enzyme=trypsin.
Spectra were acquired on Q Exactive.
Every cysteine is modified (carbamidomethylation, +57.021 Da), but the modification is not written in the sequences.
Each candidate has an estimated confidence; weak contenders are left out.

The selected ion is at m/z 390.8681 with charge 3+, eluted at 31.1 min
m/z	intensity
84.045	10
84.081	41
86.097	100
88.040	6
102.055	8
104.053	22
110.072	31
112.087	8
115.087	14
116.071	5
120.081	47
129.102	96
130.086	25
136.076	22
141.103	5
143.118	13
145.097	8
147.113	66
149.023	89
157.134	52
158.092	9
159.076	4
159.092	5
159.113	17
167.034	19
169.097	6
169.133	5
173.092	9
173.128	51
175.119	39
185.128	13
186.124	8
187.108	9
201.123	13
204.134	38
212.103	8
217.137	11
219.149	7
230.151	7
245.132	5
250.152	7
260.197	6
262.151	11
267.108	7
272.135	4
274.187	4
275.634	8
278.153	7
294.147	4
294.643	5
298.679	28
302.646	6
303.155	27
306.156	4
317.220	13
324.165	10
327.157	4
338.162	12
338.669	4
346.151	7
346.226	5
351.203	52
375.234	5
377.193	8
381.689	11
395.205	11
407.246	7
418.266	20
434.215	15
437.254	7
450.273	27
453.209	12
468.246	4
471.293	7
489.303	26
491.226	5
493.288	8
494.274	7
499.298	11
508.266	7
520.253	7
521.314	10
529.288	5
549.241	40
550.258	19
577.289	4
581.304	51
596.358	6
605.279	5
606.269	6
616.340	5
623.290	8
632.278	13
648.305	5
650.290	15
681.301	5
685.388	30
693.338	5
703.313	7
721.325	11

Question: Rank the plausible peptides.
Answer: RYGGDTAVFGK, 99%

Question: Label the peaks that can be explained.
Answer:
84.081  immonium K-NH3
88.040  immonium D
112.087  immonium R-NH3
120.081  immonium F
129.102  y1-H2O
130.086  y1-NH3
136.076  immonium Y
147.113  y1
186.124  y2-H2O
187.108  y2-NH3
204.134  y2
351.203  y3
377.193  b3
434.215  b4
450.273  y4
549.241  b5
632.278  b6-H2O
650.290  b6
703.313  b7-H2O
721.325  b7
Looks chimeric with: SVHEPMATGLK/3 at m/z 390.54, with y2 260.197, y3 317.220, b3 324.165, y4 418.266, b4 453.209, y5 489.303, b6 681.301